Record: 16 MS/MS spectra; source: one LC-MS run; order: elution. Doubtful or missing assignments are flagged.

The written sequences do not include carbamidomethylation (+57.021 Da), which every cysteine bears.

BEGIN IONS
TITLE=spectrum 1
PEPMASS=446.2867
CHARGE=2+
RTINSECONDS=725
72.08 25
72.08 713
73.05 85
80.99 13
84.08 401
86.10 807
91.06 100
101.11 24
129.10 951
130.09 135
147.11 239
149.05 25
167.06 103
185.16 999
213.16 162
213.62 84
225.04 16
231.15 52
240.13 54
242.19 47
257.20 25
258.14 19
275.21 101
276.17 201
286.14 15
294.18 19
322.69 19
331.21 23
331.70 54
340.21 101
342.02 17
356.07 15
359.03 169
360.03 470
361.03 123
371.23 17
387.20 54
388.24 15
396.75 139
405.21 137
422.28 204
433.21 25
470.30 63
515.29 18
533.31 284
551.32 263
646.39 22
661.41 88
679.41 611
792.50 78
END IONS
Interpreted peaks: 147.11 (y1) | 275.21 (y2) | 422.28 (y3) | 551.32 (y4) | 679.41 (y5) | 340.21 (y5++) | 792.50 (y6) | 396.75 (y6++) | 213.16 (b2) | 470.30 (b4) | 129.10 (y1-H2O) | 130.09 (y1-NH3) | 257.20 (y2-H2O) | 533.31 (y4-H2O) | 661.41 (y5-H2O) | 331.21 (y5-H2O++) | 331.70 (y5-NH3++) | 388.24 (y6-NH3++) | 185.16 (a2) | 240.13 (int(KE-H2O)) | 242.19 (int(IK)) | 258.14 (int(KE)) | 276.17 (int(FK)) | 371.23 (int(IKE)) | 387.20 (int(KEF-H2O)) | 405.21 (int(KEF)) | 72.08 (Imm-V) | 84.08 (Imm-K-NH3) | 86.10 (Imm-L/I) | 101.11 (Imm-K)
First choice: VIKEFKK
Assignment confidence: fairly high
Calculated monoisotopic mass: 890.5589 Da
Share of listed intensity explained: 83%
Precursor neutral mass: 890.559 Da

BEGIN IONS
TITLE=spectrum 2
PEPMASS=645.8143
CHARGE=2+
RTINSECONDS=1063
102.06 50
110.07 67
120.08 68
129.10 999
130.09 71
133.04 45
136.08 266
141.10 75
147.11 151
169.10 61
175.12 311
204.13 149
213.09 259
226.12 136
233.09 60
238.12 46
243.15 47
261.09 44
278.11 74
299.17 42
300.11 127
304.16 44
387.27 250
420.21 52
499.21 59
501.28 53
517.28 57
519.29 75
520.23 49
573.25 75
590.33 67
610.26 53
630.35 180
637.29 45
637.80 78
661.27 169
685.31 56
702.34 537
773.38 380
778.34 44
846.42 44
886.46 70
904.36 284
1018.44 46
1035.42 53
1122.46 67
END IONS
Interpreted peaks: 175.12 (y1) | 387.27 (y3) | 630.35 (y5) | 846.42 (y7) | 661.27 (b5) | 904.36 (b7) | 300.11 (b2-NH3) | 133.04 (a1)
First choice: CRQTDQDIVR
Assignment confidence: medium
Precursor neutral mass: 1289.614 Da
Looks chimeric with: YNKLAPANTDGK, charge 2, m/z 646.34; its peaks: 147.11 (y1) | 204.13 (y2) | 278.11 (b2) | 519.29 (b4) | 590.33 (b5) | 702.34 (y7) | 773.38 (y8) | 886.46 (y9)

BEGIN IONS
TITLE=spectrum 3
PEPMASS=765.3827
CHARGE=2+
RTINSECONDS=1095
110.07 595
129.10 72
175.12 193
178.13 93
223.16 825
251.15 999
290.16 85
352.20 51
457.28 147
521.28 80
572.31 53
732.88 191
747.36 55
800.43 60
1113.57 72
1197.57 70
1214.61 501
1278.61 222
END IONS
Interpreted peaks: -
First choice: no reliable match
Precursor neutral mass: 1528.751 Da

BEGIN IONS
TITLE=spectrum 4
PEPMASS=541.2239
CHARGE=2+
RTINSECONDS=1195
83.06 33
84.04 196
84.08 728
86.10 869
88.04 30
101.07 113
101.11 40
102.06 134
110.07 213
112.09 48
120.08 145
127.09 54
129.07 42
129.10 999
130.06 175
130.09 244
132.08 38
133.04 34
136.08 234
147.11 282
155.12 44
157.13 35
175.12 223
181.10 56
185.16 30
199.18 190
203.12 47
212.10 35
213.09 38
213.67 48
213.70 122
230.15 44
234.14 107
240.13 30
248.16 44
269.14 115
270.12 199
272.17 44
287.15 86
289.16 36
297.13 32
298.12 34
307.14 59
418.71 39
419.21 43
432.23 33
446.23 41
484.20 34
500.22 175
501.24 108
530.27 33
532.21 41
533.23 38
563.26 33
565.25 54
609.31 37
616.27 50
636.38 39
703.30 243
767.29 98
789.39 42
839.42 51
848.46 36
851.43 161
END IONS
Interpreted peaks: -
First choice: unidentified
Precursor neutral mass: 1080.433 Da

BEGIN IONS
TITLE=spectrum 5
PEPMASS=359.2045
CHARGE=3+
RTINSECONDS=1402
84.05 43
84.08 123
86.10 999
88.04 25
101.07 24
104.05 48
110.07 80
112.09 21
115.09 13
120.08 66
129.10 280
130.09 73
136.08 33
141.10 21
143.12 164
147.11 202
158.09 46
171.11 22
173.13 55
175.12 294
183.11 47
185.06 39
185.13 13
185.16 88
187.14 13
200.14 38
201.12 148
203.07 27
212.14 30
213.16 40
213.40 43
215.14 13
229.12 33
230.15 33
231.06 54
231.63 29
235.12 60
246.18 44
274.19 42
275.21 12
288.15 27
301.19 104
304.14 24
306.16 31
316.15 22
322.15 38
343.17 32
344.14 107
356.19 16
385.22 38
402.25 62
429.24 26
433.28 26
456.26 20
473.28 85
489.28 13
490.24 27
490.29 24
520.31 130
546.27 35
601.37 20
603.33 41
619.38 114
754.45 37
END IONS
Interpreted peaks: 175.12 (y1) | 274.19 (y2) | 402.25 (y3) | 473.28 (y4) | 754.45 (y7) | 322.15 (b3) | 490.24 (b5) | 603.33 (b6) | 158.09 (y1-NH3) | 385.22 (y3-NH3) | 456.26 (y4-NH3) | 304.14 (b3-H2O) | 185.13 (int(AL)) | 235.12 (int(PH)) | 306.16 (int(HPA)) | 84.05 (Imm-Q-NH3) | 86.10 (Imm-L/I) | 101.07 (Imm-Q) | 110.07 (Imm-H) | 112.09 (Imm-R-NH3)
First choice: SPHPALAQVR
Assignment confidence: fairly high
Calculated monoisotopic mass: 1074.5934 Da
Share of listed intensity explained: 44%
Precursor neutral mass: 1074.592 Da
Looks chimeric with: IDDIVSGTKK, charge 3, m/z 359.20; its peaks: 147.11 (y1) | 229.12 (b2) | 275.21 (y2) | 344.14 (b3) | 433.28 (y4) | 520.31 (y5) | 619.38 (y6)

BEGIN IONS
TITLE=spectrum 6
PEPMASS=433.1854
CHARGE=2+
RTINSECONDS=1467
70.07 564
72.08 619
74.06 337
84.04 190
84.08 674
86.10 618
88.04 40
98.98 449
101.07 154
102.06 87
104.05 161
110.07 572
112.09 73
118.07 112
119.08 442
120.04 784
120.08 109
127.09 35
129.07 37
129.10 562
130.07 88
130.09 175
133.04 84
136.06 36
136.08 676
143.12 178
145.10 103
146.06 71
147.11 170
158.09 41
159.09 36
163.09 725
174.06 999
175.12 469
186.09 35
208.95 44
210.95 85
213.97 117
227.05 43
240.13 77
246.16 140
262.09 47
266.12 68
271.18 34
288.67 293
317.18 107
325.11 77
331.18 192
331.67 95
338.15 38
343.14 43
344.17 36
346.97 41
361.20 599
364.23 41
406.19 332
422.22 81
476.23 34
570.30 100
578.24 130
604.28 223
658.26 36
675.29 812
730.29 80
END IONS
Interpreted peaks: 175.12 (y1) | 361.20 (y2) | 476.23 (y3) | 604.28 (y5) | 262.09 (b2) | 158.09 (y1-NH3) | 344.17 (y2-NH3) | 74.06 (a1) | 88.04 (Imm-D) | 112.09 (Imm-R-NH3) | 133.04 (Imm-C(cam)) | 159.09 (Imm-W)
First choice: TCGADWR
Assignment confidence: low
Precursor neutral mass: 864.356 Da

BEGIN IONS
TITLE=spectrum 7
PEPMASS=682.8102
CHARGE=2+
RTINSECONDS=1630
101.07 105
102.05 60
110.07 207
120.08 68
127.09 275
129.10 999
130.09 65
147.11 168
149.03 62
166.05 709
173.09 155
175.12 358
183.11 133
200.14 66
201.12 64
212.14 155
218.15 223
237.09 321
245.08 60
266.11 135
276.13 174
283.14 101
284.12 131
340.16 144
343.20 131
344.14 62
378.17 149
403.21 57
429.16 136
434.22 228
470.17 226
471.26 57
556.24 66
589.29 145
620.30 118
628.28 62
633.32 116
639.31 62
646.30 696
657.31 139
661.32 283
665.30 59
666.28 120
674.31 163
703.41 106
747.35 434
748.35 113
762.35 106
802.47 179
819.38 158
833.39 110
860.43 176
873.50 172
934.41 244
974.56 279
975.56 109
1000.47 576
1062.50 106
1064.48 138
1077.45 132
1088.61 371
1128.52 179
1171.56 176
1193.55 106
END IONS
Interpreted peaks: 166.05 (y1) | 237.09 (y2) | 344.14 (b3) | 1000.47 (b9) | 1128.52 (b10) | 102.05 (y1-CH4SO) | 173.09 (y2-CH4SO) | 434.22 (b8-H2O++) | 201.12 (a2) | 674.31 (precursor-NH3++) | 101.07 (Imm-Q)
First choice: IDDIRANSDQAM[+15.9949]
Assignment confidence: low
Precursor neutral mass: 1363.606 Da

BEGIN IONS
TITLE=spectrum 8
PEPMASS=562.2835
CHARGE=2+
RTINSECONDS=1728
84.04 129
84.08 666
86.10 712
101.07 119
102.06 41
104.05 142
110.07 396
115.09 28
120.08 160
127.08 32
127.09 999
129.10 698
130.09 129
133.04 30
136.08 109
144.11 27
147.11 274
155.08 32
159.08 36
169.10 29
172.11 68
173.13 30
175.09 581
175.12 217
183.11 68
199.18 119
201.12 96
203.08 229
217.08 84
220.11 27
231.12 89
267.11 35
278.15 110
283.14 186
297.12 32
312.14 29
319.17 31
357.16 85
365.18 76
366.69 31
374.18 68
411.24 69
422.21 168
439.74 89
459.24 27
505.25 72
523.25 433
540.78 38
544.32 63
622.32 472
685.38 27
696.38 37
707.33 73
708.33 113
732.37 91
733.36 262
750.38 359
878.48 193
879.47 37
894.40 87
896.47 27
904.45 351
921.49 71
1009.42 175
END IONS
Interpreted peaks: -
First choice: no peptide assigned
Precursor neutral mass: 1122.552 Da

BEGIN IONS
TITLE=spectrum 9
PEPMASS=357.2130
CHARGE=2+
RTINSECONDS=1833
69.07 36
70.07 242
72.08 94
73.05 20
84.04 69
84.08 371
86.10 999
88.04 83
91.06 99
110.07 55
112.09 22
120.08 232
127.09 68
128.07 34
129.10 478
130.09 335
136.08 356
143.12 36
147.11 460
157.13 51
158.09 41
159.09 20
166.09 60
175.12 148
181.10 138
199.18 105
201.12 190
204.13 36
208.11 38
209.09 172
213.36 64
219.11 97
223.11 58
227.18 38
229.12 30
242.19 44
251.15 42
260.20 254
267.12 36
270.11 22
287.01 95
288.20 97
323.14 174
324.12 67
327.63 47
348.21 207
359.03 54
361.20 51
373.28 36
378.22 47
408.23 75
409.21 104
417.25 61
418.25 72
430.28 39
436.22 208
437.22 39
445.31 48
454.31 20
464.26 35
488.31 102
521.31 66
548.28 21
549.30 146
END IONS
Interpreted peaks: -
First choice: unknown
Precursor neutral mass: 712.411 Da

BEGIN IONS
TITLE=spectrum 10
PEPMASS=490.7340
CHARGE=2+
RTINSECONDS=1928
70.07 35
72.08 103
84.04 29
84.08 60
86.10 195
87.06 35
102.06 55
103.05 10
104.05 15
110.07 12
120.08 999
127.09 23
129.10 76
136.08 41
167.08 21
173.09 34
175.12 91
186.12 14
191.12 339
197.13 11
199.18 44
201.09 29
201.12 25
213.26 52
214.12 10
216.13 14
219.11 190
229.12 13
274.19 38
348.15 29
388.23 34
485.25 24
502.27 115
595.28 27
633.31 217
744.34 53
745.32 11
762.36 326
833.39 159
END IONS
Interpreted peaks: -
First choice: none found
Precursor neutral mass: 979.453 Da

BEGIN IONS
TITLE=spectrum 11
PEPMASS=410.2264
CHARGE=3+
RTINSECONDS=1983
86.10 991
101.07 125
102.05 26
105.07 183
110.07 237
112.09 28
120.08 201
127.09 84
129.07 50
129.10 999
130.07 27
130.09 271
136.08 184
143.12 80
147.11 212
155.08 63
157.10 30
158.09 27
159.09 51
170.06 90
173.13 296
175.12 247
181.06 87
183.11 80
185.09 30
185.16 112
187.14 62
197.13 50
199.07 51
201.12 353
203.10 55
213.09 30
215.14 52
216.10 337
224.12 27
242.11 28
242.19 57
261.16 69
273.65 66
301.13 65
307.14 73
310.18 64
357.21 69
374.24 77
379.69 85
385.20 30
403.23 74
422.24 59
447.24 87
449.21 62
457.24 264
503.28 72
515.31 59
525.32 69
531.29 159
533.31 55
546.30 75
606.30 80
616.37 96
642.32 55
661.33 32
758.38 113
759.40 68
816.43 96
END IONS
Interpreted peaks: -
First choice: not identified
Precursor neutral mass: 1227.657 Da

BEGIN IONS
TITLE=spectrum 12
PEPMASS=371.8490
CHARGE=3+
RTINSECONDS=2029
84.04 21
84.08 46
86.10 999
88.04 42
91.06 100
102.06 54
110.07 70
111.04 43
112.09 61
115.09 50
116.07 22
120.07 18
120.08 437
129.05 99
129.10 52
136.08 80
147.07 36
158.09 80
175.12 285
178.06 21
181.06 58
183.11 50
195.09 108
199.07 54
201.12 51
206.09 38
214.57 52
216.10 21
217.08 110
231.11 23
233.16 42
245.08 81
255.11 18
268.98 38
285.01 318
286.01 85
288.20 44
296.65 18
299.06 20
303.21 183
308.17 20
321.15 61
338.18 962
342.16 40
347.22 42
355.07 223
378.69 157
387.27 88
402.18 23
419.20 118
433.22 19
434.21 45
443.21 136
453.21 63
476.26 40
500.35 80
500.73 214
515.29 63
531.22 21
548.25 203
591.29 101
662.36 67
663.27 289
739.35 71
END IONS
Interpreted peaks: 175.12 (y1) | 338.18 (y2) | 453.21 (y3) | 378.69 (y5++) | 443.21 (y6++) | 500.73 (y7++) | 158.09 (y1-NH3) | 321.15 (y2-NH3) | 296.65 (y4-NH3++) | 739.35 (y5-NH3) | 434.21 (y6-H2O++) | 201.12 (a2) | 217.08 (int(DE-CO)) | 245.08 (int(DE)) | 419.20 (int(FRD)) | 433.22 (int(EFR)) | 548.25 (int(DEFR)) | 84.04 (Imm-E-H2O) | 86.10 (Imm-L/I) | 88.04 (Imm-D) | 102.06 (Imm-E) | 112.09 (Imm-R-NH3) | 120.08 (Imm-F) | 136.08 (Imm-Y)
First choice: LDEFRDYR
Assignment confidence: fairly high
Calculated monoisotopic mass: 1112.5251 Da
Share of listed intensity explained: 61%
Precursor neutral mass: 1112.525 Da

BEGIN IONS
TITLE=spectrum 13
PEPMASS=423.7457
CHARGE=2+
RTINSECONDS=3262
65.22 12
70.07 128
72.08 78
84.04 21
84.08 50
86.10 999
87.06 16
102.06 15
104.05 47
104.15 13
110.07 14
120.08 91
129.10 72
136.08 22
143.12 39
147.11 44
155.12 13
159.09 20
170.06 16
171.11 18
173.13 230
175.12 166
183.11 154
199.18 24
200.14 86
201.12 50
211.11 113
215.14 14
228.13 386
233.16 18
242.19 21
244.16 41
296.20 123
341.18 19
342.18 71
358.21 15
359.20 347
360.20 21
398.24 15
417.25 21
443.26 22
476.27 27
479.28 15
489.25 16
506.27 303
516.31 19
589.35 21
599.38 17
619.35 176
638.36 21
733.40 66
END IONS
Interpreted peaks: 175.12 (y1) | 359.20 (y3) | 506.27 (y4) | 619.35 (y5) | 733.40 (y6) | 228.13 (b2) | 342.18 (y3-NH3) | 211.11 (b2-NH3) | 200.14 (a2) | 358.21 (int(IFP)) | 70.07 (Imm-P) | 86.10 (Imm-L/I) | 87.06 (Imm-N) | 120.08 (Imm-F)
First choice: LNIFPSR
Assignment confidence: fairly high
Calculated monoisotopic mass: 845.4759 Da
Share of listed intensity explained: 68%
Precursor neutral mass: 845.477 Da

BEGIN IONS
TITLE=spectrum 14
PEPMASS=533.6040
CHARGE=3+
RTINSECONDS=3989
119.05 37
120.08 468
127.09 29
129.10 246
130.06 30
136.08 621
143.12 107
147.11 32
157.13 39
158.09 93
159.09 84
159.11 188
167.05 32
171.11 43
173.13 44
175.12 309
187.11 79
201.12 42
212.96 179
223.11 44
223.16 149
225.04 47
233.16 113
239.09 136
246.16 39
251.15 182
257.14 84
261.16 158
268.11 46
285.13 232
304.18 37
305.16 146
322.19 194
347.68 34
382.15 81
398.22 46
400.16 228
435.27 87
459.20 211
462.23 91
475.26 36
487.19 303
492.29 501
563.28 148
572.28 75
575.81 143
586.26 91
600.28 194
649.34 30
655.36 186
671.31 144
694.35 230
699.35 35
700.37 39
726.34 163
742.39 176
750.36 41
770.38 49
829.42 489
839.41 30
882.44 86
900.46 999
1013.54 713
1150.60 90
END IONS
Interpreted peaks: -
First choice: none found
Precursor neutral mass: 1597.790 Da

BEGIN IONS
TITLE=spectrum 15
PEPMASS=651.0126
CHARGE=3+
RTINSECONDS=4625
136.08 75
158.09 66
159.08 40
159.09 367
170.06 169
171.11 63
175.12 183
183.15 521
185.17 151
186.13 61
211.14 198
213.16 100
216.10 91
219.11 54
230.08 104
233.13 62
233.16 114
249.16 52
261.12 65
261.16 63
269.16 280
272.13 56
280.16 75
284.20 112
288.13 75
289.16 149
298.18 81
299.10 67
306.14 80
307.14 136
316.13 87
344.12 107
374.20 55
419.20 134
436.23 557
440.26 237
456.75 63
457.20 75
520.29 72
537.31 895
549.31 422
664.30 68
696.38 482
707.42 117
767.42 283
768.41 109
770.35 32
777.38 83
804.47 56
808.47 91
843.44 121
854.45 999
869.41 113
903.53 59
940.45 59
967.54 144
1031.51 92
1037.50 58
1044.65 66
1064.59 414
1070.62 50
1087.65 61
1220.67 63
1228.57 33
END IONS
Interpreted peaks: -
First choice: unassigned
Precursor neutral mass: 1950.016 Da

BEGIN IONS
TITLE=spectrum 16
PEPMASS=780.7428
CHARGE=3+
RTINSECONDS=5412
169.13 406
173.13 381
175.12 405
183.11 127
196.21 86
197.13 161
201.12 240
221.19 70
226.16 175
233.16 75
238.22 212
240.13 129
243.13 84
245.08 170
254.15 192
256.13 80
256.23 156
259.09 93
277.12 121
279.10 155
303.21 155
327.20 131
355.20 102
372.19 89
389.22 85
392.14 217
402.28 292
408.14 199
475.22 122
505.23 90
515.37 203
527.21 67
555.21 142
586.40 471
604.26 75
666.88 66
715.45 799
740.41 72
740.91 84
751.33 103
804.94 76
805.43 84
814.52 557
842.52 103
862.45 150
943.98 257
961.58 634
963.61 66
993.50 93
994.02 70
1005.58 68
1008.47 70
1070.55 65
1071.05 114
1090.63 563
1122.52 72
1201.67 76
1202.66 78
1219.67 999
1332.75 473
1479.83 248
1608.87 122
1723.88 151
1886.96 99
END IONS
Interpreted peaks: -
First choice: no peptide assigned
Precursor neutral mass: 2339.207 Da

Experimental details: Biological source: Dreissena polymorpha. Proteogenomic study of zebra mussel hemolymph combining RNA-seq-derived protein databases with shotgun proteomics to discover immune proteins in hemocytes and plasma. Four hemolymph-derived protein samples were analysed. Enzyme used for proteolysis: trypsin. The spectra were recorded on Q Exactive.